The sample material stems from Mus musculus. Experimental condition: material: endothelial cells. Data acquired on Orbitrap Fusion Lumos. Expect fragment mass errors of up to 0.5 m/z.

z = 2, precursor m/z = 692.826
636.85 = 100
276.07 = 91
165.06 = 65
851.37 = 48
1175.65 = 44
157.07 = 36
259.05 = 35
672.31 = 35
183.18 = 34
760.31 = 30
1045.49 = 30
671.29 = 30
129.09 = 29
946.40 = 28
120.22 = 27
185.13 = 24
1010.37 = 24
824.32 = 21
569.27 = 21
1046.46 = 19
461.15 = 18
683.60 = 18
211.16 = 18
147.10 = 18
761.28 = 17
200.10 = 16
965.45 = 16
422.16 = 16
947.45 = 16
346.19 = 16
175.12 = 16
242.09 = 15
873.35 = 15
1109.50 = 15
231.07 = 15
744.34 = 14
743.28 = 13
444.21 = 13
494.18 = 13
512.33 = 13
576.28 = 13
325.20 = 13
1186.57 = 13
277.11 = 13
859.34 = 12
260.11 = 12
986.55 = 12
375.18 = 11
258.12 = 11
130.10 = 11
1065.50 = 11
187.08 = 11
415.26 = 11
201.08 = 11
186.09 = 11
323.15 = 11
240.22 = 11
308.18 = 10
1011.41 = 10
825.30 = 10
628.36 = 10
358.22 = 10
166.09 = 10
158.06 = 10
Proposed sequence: FQVSVTM[+15.9949]DDAQK
Certainty: 98%
Other possibilities: none found
Formula: C58H93N15O22S
Calculated monoisotopic mass: 1383.6340 Da
Protein match: Serine/threonine-protein kinase WNK1 (Wnk1, P83741)
Position in protein: 1855-1866
Precursor neutral mass: 1383.637 Da
Residues whose order the peaks leave open: F1-Q2, S4-V5, T6-M7, A10-Q11
Matched peaks:
147.10	y1+
346.19	y3+
461.15	y4+
576.28	y5+
824.32	y7+
1010.37	y9+
1109.50	y10+
276.07	b2+
375.18	b3+
129.09	y1-H2O+
259.05	b2-NH3+
358.22	b3-NH3+
444.21	b4-H2O+
258.12	b2-H2O+ or y2-NH3+
825.30	y7+ isotope
1011.41	y9+ isotope